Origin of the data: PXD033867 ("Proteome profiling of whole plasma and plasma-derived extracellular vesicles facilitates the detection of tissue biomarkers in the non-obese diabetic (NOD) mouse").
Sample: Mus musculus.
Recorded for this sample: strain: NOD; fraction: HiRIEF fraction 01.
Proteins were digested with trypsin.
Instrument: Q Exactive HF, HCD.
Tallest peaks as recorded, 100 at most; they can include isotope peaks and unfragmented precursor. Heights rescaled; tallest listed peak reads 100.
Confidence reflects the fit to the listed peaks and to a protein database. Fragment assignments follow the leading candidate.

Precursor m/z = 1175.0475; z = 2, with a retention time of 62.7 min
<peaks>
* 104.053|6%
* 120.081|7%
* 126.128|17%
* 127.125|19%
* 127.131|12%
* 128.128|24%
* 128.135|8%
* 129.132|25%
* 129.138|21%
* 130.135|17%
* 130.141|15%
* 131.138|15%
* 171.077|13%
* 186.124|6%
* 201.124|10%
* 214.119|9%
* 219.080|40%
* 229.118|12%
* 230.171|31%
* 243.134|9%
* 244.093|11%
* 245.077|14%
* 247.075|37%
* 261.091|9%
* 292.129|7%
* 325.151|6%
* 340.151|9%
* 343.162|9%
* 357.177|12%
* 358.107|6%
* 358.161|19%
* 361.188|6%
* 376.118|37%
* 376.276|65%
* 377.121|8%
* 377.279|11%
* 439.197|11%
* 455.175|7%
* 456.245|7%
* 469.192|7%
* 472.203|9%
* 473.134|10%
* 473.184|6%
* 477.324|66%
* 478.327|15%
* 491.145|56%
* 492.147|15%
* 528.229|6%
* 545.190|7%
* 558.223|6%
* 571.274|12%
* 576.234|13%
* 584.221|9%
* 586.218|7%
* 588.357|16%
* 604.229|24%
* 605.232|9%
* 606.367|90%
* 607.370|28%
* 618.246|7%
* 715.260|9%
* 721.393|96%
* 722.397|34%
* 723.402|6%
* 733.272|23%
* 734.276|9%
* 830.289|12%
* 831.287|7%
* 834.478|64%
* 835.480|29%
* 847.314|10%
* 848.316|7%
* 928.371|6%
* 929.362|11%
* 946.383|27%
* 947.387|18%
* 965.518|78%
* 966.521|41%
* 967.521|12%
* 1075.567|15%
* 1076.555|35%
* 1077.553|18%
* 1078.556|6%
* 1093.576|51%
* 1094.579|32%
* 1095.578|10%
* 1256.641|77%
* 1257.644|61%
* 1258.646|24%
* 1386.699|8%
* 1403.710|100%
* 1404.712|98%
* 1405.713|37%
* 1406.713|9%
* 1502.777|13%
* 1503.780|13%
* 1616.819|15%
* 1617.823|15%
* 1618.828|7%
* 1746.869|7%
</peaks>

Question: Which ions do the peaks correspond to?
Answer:
- y1 +K[TMT6plex], 376.276
- y2 +T, 477.324
- y3 +E, 606.367
- y4 +D, 721.393
- y5 +I, 834.478
- y6 +M, 965.518
- y7 +Q, 1093.576
- y8 +Y, 1256.641
- y9 +F, 1403.710
- y10 +V, 1502.777
- y11 +N, 1616.819
- b2 +DM, 247.075
- b3 +E, 376.118
- b4 +D, 491.145
- b5 +L, 604.229
- b6 +E, 733.272
- b7 +N, 847.314
- b8 +V, 946.383
- y3-H2O, 588.357
- y7-H2O, 1075.567
- y7-NH3, 1076.555
- b3-H2O, 358.107
- b4-H2O, 473.134
- b5-H2O, 586.218
- b6-H2O, 715.260
- b7-NH3, 830.289
- b8-H2O, 928.371
- b8-NH3, 929.362
- a2, 219.080
- a5, 576.234
- internal NV-CO, 186.124
- internal DL-CO, 201.124
- internal NV, 214.119
- internal DL, 229.118
- internal LE, 243.134
- internal EN, 244.093
- internal ED, 245.077
- internal ME, 261.091
- internal YQ, 292.129
- internal ENV-H2O, 325.151
- internal EDL-H2O, 340.151
- internal ENV, 343.162
- internal LEN, 357.177
- internal EDL, 358.161
- internal NVF, 361.188
- internal FYQ, 439.197
- internal LENV, 456.245
- internal DLEN, 472.203
- imm(M), 104.053
- imm(F), 120.081
- tag ion, 230.171
- reporter, 126.128
- reporter, 127.125
- reporter, 127.131
- reporter, 128.128
- reporter, 128.135
- reporter, 129.132
- reporter, 129.138
- reporter, 130.135
- reporter, 130.141
- reporter, 131.138
- b3 13C, 377.121
- y1 13C, 377.279
- y2 13C, 478.327
- b4 13C, 492.147
- b5 13C, 605.232
- y3 13C, 607.370
- y4 13C, 722.397
- y4 13C2, 723.402
- b6 13C, 734.276
- b7-NH3 13C, 831.287
- y5 13C, 835.480
- b7 13C, 848.316
- b8 13C, 947.387
- y6 13C, 966.521
- y6 13C2, 967.521
- y7-NH3 13C, 1077.553
- y7-NH3 13C2, 1078.556
- y7 13C, 1094.579
- y7 13C2, 1095.578
- y8 13C, 1257.644
- y8 13C2, 1258.646
- y9 13C, 1404.712
- y9 13C2, 1405.713
- y9 13C3, 1406.713
- y10 13C, 1503.780
- y11 13C, 1617.823
- y11 13C2, 1618.828

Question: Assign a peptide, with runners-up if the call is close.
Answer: DMEDLENVFYQMIDETK[TMT6plex]
Confidence: very strong, 99%

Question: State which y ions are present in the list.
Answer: y1, y2, y3, y4, y5, y6, y7, y8, y9, y10 and y11.

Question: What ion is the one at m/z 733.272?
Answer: The m/z 733.272 peak is b6, meaning the first 6 residues (DMEDLE), charge 1+.

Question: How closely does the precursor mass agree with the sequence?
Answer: Error in ppm: +2.1 (calculated m/z 1175.0450).

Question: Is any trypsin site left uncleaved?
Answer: No missed cleavages.